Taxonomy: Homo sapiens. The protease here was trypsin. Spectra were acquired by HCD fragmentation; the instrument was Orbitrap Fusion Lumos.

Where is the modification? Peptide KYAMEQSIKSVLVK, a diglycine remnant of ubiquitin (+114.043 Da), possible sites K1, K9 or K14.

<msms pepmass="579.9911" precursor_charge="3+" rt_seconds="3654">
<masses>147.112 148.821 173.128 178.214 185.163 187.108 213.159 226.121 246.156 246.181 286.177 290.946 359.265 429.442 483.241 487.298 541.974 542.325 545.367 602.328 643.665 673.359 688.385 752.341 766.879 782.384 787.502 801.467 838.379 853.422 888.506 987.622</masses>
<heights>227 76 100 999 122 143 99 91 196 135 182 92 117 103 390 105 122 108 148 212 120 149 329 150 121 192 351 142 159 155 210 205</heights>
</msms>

The modification resides on K9; written in full, KYAMEQSIK[+114.0429]SVLVK. Fits K9, not K14: y1 at 147.112, y2 at 246.181 and y5 at 545.367. Compatible with y11++ at 688.385, y6 at 787.502 and y8 at 987.622: K9. Not compatible: K1.

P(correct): 0.99
Fragment matches: 147.112 y1 +K, 246.181 y2 +V, 359.265 y3 +L, 545.367 y5 +SV, 787.502 y6 +K[+114.0429], 987.622 y8 +SI, 688.385 y11++ +MEQ, 838.379 b7
Probably mixed in: VSHVSTGGGASLELLEGK [z=3] - 187.108 b2, 782.384 b9, 801.467 y7, 853.422 b10, 888.506 y8